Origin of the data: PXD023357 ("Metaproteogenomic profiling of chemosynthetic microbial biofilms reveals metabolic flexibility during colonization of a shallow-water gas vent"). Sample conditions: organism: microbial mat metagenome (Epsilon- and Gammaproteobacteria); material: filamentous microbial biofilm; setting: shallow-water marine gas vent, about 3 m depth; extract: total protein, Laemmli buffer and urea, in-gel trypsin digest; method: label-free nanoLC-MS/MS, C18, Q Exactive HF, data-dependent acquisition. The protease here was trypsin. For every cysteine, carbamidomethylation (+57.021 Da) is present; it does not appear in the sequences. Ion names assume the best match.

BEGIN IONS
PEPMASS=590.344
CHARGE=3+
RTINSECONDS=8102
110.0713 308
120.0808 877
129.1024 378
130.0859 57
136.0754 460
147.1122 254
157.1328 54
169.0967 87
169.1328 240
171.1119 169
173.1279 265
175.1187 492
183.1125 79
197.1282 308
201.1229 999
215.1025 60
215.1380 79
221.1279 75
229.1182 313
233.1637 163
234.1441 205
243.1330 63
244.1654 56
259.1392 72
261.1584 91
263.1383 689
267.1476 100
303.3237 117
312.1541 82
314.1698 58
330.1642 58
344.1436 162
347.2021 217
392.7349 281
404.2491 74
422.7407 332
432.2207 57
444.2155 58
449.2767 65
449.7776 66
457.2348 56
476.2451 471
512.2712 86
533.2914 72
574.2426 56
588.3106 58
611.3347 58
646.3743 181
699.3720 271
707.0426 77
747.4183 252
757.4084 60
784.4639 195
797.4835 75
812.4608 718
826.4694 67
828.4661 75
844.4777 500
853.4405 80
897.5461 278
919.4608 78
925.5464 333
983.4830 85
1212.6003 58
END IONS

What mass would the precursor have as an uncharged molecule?
The calculation (m/z − 1.00728) × 3 returns 1768.010 Da.

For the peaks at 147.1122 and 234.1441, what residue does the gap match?
The step is 87.0319; serine (S) has residue mass 87.0320 and matches it.

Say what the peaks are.
129.1024 → y1-H2O
130.0859 → y1-NH3
147.1122 → y1
173.1279 → a2
183.1125 → b2-H2O
201.1229 → b2
234.1441 → y2
267.1476 → y5++
314.1698 → internal LEA
404.2491 → y4
422.7407 → y8++
512.2712 → internal PTLEA
533.2914 → y5
611.3347 → internal PTLEAV
646.3743 → y6
699.3720 → b6
747.4183 → y7
784.4639 → a7
812.4608 → b7
826.4694 → y8-H2O
828.4661 → y15++
844.4777 → y8
897.5461 → a8
925.5464 → b8

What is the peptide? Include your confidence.
#1 ISNIRDLLPTLEAVSK (very strong)

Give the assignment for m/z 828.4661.
The signal at m/z 828.4661 is annotated y15++: the last 15 residues (SNIRDLLPTLEAVSK), charge 2+.